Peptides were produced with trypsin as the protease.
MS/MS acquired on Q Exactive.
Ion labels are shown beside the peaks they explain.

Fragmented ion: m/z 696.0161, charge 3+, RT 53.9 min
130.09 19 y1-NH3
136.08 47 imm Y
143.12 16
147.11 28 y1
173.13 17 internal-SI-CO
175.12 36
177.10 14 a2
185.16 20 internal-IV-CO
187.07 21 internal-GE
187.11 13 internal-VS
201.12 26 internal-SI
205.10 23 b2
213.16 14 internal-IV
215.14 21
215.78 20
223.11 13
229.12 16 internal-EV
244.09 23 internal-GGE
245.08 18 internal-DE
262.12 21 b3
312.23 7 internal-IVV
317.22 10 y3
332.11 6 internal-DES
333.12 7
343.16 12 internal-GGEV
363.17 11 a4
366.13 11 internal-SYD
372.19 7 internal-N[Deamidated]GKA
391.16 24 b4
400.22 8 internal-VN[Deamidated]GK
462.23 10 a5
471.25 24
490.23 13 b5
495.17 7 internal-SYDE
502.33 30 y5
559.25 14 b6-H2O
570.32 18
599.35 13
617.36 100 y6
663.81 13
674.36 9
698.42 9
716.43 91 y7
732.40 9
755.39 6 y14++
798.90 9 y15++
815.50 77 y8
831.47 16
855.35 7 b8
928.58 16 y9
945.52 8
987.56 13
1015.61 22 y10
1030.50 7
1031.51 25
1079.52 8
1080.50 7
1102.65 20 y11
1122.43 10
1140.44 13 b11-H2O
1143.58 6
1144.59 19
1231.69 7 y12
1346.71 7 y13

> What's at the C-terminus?
Lysine, written K.

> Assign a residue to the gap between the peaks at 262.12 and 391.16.
Difference 129.04, in line with glutamate (E) (residue mass 129.04).

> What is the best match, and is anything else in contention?
FGGEVSYDESSIVVN[Deamidated]GKAVK (almost certain, 99%)

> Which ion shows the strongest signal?
mz=617.36; ion=y6; description=the last 6 residues (NGKAVK), charge 1+

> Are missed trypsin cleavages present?
Cleavage did not occur after K17; the total is 1.

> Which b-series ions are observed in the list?
b2, b3, b4, b5 and b8.

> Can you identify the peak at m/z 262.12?
m/z 262.12: b3, the first 3 residues (FGG), charge 1+.